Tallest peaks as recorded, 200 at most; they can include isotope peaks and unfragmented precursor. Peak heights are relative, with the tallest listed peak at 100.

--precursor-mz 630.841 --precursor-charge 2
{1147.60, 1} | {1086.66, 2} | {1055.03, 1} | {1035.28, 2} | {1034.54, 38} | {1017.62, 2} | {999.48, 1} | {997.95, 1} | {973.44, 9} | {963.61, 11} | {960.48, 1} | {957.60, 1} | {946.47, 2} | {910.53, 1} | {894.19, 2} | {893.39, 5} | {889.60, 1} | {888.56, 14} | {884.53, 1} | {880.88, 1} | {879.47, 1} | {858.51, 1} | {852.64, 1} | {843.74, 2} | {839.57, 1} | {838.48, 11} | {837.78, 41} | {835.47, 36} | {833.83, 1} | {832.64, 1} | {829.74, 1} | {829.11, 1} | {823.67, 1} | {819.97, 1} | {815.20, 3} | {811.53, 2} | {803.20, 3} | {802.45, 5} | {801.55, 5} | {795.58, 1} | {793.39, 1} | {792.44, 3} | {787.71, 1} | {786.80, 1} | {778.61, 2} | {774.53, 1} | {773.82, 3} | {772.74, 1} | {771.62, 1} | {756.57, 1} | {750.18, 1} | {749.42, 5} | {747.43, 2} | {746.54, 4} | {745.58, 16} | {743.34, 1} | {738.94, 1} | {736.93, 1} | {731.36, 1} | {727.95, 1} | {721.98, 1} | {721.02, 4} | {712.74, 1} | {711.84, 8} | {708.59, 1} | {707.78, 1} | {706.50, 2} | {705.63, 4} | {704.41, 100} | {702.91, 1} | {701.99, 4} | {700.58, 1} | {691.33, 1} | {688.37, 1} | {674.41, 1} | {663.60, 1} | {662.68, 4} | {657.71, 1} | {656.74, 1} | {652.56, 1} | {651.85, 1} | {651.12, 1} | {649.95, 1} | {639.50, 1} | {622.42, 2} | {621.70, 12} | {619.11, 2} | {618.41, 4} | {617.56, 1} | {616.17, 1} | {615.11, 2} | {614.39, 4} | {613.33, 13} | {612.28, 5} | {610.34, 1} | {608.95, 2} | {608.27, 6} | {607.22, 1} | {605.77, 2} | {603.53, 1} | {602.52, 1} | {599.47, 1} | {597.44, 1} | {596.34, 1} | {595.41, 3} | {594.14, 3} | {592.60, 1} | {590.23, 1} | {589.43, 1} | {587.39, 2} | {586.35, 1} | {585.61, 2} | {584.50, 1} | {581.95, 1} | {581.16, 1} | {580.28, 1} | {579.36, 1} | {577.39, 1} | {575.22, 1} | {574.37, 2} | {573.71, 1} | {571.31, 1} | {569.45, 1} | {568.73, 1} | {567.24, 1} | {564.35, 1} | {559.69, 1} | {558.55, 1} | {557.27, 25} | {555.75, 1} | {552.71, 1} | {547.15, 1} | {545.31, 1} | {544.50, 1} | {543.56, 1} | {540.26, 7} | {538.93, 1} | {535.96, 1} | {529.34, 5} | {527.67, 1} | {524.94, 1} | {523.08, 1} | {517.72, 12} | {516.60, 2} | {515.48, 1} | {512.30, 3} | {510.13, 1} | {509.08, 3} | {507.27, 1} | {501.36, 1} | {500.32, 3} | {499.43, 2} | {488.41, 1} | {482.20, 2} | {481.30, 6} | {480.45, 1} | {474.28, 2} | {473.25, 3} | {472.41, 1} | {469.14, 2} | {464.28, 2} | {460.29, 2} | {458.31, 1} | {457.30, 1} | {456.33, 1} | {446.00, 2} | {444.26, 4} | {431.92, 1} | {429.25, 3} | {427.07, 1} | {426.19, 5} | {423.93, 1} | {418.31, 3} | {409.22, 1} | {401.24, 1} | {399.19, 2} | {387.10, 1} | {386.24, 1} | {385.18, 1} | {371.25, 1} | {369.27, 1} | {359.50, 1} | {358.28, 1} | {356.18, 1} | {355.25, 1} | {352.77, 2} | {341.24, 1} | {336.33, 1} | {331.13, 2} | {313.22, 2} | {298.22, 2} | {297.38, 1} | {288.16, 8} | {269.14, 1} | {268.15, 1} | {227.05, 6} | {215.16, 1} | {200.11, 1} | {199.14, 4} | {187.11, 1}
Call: LIAQMPFGDIR - 0.99
Modified residues: none
Chemical formula: C57H93N15O15S
Calculated monoisotopic mass: 1259.6696 Da
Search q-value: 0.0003
Organism: Staphylococcus aureus
Neutral mass: 1259.667 Da
What each peak is:
| m/z | ion |
|---|---|
| 199.14 | a2 |
| 227.05 | b2 |
| 288.16 | y2 |
| 298.22 | b3 |
| 418.31 | y7++ |
| 426.19 | b4 |
| 427.07 | b4 13C |
| 460.29 | y4 |
| 517.72 | y9++ |
| 529.34 | a5 |
| 540.26 | b5-NH3 |
| 557.27 | b5 |
| 574.37 | y10++ |
| 621.70 | p-H2O++ |
| 704.41 | y6 |
| 801.55 | b7 |
| 835.47 | y7 |
| 963.61 | y8 |
| 973.44 | b9 |
| 1034.54 | y9 |

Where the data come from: Material from Staphylococcus aureus subsp. aureus str. Newman was analysed. The proteins underwent trypsin digestion. MS2 fragmentation method: CID. Low-resolution MS/MS; allow 0.5 m/z on fragment masses.